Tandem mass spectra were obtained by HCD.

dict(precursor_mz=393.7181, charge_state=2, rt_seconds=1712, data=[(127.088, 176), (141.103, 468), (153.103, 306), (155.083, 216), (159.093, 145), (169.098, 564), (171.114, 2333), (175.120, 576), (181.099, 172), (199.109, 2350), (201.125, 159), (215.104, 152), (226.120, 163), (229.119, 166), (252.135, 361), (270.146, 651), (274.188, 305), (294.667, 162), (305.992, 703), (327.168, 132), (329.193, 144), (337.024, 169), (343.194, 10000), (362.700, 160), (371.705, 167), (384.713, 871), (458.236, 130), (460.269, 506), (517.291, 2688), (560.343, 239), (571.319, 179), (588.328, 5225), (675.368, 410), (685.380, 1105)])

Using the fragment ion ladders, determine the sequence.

The precursor at m/z 393.7181, charge 2+, has a neutral mass of 785.422 Da.

y series from the C-terminal end, starting value H2O + H+ (19.018):
y1 175.120: +156.102 = R
y2 274.188: +99.068 = V
y3 460.269: +186.081 = W
y4 517.291: +57.022 = G
y5 588.328: +71.037 = A
y6 685.380: +97.052 = P
Delta mass, final y ion to intact peptide (MH+): 101.05 = T

Reading from the N-terminal end, the b series starts at a proton (1.007):
b2 199.109: +198.102 = a mass that would fit P + T
b3 270.146: +71.037 = A
b4 327.168: +57.022 = G
From the last b ion up to MH+ less water: 441.25 = residues not identified by this step

The peptide assignment is TPAGWVR, for which the calculated mass is 785.418 Da.

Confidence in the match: 99%
Fragment matches:
141.10,internal PA-28
159.09,imm(W)
169.10,internal PA
171.11,a2
175.12,y1
181.10,b2-18
199.11,b2
226.12,internal PAG
252.14,b3-18
270.15,b3
274.19,y2
294.67,y5^2
327.17,b4
343.19,y6^2
384.71,precursor-18^2
460.27,y3
517.29,y4
588.33,y5
685.38,y6